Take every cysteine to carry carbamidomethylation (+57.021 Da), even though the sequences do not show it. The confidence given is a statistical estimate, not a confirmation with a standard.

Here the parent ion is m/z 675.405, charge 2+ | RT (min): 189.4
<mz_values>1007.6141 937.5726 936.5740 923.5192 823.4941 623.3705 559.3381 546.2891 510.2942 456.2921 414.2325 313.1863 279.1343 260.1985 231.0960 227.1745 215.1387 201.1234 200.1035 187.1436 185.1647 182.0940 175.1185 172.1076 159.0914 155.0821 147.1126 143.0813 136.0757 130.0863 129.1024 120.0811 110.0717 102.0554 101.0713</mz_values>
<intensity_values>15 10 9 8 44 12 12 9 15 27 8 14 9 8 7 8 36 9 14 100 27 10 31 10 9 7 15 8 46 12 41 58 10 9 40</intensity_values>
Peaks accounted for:
  147.1126 y1 +K
  260.1985 y2 +L
  510.2942 y4 +SY
  623.3705 y5 +L
  823.4941 y7 +SL
  936.5740 y8 +I
  1007.6141 y9 +A
  215.1387 b2 +TL
  414.2325 b4 +QA
  129.1024 y1-H2O
  130.0863 y1-NH3
  559.3381 y10-H2O(2+)
  187.1436 a2
  172.1076 internal-QA-CO
  200.1035 internal-QA
  201.1234 internal-IS
  227.1745 internal-LL
  313.1863 internal-LQA
  101.0713 imm Q
  136.0757 imm Y
  937.5726 y8 13C
Likeliest peptide: TLQAISLLSYLK (high, 99%)
Monoisotopic mass: 1348.7966 Da
Explained intensity: 68%
Backbone bonds with an ion: 8 of 11
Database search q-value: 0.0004
Order not fixed by the main ion series: T1-L2, S6-L7, S9-Y10

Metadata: The proteins had been digested by trypsin. The instrument used was Q Exactive.